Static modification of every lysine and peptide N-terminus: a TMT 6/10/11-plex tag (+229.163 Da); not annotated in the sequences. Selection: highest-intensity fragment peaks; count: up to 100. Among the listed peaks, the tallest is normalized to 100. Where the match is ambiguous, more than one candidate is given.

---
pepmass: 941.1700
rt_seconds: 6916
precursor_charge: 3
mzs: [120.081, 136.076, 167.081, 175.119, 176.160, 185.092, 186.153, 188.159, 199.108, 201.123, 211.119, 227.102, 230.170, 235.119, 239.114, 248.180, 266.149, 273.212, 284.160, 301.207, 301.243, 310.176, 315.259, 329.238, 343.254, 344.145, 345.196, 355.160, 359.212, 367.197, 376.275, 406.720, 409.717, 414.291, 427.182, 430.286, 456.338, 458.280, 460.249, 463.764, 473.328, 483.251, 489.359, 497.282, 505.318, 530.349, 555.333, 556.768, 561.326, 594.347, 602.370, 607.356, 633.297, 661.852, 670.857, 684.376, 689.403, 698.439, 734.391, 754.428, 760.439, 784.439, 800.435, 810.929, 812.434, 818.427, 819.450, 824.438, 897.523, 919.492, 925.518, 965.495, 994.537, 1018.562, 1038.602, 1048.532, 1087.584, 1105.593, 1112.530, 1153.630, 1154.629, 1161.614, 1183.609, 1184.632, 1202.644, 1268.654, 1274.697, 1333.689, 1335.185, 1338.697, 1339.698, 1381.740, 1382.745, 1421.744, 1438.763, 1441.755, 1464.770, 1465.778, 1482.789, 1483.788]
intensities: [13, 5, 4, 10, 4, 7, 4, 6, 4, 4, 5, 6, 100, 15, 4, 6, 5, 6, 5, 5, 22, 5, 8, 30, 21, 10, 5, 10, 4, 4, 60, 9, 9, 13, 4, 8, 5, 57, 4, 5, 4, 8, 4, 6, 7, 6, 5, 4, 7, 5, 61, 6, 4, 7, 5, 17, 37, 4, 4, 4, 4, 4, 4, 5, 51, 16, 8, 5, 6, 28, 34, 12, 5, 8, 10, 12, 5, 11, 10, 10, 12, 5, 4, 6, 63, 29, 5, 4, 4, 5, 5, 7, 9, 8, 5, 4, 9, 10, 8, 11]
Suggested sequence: VEPEQIIDDLTHPSVTESPEK [99%]
Mods: only the fixed ones
Elemental formula: C118[13C]8H203N27[15N]2O43
Theoretical neutral mass: 2820.4799 Da
Precursor mass error: +2.9 ppm
Explained intensity: 71%
Cleavages seen: 19 of 20
Source protein: UDP-glucose 6-dehydrogenase (sgl, O02373)
Position in protein: 367-387
Residues whose order the peaks leave open: T16-E17
Explained peaks: 167.081 (int PS-H2O); 185.092 (int PS); 199.108 (int EP-CO); 201.123 (int VT); 211.119 (int TH-CO); 227.102 (int EP); 230.170 (whole tag); 235.119 (int HP); 239.114 (int TH); 266.149 (int PSV-H2O); 284.160 (int PSV); 301.243 (a(1)); 329.238 (b(1)); 344.145 (int IDD); 355.160 (int PEQ); 376.275 (y(1)); 430.286 (a(2)); 458.280 (b(2)); 460.249 (y(6)++); 505.318 (y(2)); 555.333 (b(3)); 602.370 (y(3)); 684.376 (b(4)); 689.403 (y(4)); 784.439 (a(5)); 800.435 (y(5)-H2O); 812.434 (b(5)); 897.523 (a(6)); 919.492 (y(6)); 925.518 (b(6)); 1018.562 (y(7)); 1038.602 (b(7)); 1087.584 (y(8)-H2O); 1105.593 (y(8)); 1153.630 (b(8)); 1154.629 (b(8) isotope); 1184.632 (y(9)-H2O); 1202.644 (y(9)); 1268.654 (b(9)); 1339.698 (y(10)); 1381.740 (b(10)); 1382.745 (b(10) isotope); 1464.770 (b(11)-H2O); 1465.778 (b(11)-H2O isotope); 1482.789 (b(11)); 1483.788 (b(11) isotope)

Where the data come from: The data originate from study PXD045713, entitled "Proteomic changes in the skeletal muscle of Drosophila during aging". Origin (species): Drosophila melanogaster. For digestion, trypsin was used. Recorded with HCD fragmentation (instrument: Orbitrap Fusion).